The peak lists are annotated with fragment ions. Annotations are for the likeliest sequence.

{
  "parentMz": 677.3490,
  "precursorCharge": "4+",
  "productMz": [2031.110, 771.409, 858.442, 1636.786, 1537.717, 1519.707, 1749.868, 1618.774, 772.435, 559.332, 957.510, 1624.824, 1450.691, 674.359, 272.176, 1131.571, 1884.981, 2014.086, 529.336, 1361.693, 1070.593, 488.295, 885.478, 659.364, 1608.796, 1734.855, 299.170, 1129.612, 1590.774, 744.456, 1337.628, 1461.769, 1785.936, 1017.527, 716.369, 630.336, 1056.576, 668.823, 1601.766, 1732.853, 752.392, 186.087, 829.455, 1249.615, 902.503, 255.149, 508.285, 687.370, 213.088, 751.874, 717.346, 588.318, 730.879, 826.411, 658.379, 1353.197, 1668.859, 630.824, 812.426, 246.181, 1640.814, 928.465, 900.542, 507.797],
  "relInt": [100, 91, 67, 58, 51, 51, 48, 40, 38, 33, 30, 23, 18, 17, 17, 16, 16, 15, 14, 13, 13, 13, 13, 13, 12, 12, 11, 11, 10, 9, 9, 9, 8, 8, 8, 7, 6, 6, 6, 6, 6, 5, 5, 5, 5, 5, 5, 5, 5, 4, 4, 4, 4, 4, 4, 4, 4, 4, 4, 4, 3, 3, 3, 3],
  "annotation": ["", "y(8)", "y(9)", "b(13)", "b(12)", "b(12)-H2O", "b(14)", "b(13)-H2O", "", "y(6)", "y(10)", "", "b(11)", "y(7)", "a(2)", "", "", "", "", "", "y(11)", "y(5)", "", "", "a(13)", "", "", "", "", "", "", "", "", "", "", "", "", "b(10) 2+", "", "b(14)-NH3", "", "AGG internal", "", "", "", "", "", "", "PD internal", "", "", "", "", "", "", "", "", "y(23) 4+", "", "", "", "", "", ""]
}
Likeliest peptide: WIKENVHDWQNSVIVSPDAGGAKR (probable)
Mods: none | Calculated mass: 2705.3674 Da | Share of listed intensity explained: 56% | Species: Nematostella vectensis | Measured neutral mass: 2705.367 Da

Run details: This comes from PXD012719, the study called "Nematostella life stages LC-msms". The sample derives from Nematostella vectensis. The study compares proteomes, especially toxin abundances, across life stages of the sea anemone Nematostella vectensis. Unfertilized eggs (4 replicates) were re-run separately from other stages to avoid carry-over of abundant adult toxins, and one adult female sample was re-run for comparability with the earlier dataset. Protease for the digest: trypsin. Mass spectrometer used: Q Exactive. Fragment m/z values are singly charged equivalents where a charge could be assigned, and as recorded otherwise.